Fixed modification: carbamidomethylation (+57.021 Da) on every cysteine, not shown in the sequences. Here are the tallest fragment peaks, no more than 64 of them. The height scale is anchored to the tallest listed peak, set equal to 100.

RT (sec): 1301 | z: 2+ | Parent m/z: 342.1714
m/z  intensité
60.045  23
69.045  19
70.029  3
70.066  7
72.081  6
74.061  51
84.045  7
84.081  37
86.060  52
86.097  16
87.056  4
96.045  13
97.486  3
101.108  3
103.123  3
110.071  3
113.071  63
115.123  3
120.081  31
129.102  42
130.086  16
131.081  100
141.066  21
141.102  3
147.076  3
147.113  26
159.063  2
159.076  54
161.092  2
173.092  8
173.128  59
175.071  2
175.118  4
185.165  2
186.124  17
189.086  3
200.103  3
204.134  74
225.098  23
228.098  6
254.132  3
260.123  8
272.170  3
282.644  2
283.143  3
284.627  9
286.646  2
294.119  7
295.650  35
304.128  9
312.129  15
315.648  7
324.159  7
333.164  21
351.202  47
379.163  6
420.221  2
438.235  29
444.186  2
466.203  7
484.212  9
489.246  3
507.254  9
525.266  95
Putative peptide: GTSSFGK 98%
Theoretical neutral mass: 682.3286 Da
Precursor mass error: -0.5 ppm
Matched intensity: 62%
From protein: Large ribosomal subunit protein eL37 (Rpl37, Q9D823)
Residues: 4-10
Neutral mass: 682.328 Da
Order not shown by the fragments: G1-T2
Interpreted peaks:
147.113  y1
204.134  y2
351.202  y3
438.235  y4
525.266  y5
159.076  b2
129.102  y1-H2O
130.086  y1-NH3
186.124  y2-H2O
420.221  y4-H2O
507.254  y5-H2O
254.132  y5-H2O^2+
141.066  b2-H2O
228.098  b3-H2O
131.081  a2
333.164  parent-H2O^2+
147.076  int SS-CO
161.092  int TS-CO
175.071  int SS
189.086  int TS
379.163  int SSFG
60.045  imm S
74.061  imm T
84.081  imm K-NH3
101.108  imm K
120.081  imm F

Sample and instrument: In terms of species, the sample is from Mus musculus. The proteins had been digested by trypsin. What were the spectra measured on? Q Exactive Plus.